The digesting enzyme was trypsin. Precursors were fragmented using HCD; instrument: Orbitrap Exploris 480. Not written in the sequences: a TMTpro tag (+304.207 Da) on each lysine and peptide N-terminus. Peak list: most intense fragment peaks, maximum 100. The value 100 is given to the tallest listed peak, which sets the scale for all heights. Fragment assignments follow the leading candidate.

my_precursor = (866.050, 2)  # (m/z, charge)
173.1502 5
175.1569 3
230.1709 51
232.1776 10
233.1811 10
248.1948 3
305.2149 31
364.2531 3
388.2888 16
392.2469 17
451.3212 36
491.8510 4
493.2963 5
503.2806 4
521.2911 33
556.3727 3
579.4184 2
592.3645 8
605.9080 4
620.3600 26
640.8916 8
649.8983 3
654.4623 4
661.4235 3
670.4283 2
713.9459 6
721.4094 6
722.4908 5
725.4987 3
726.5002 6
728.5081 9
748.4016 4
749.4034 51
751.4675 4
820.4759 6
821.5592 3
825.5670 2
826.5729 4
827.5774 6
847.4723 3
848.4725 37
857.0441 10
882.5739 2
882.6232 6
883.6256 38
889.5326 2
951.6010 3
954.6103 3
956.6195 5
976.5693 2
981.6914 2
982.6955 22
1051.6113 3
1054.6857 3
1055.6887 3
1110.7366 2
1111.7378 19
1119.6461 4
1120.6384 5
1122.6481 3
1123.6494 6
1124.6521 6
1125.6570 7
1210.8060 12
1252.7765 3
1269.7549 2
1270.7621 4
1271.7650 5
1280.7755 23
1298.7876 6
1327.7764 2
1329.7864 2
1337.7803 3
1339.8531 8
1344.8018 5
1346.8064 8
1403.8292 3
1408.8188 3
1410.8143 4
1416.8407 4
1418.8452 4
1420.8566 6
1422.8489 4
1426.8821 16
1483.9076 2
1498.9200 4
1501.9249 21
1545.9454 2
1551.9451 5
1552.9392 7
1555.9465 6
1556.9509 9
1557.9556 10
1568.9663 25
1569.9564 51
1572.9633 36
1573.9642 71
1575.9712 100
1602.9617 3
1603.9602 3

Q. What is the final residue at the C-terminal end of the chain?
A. K (lysine).

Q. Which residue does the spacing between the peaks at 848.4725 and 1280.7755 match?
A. The step is 432.3030; lysine (K) with a TMTpro tag has residue mass 432.3021 and matches it.

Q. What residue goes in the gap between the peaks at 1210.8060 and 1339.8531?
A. The spacing of 129.0471 matches glutamate (E), whose residue mass is 129.0426.

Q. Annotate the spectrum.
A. 451.3212 y1 +K, 883.6256 y2 +K, 982.6955 y3 +V, 1111.7378 y4 +E, 556.3727 y4²⁺, 1210.8060 y5 +V, 605.9080 y5²⁺, 1339.8531 y6 +E, 670.4283 y6²⁺, 392.2469 b1 +S, 521.2911 b2 +E, 620.3600 b3 +V, 749.4034 b4 +E, 848.4725 b5 +V, 1280.7755 b6 +K, 640.8916 b6²⁺, 661.4235 y6-H2O²⁺, 503.2806 b2-H2O, 364.2531 a1, 493.2963 a2, 592.3645 a3, 721.4094 a4, 820.4759 a5, 1252.7765 a6, 857.0441 precursor-H2O²⁺, 305.2149 intact tag

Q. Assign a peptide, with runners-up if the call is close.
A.
1. SEVEVKK - 99%

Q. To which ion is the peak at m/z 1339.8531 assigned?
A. m/z 1339.8531 is identified as y6, representing the last 6 residues (EVEVKK), charge 1+.

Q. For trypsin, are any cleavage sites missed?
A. 1, namely after K6.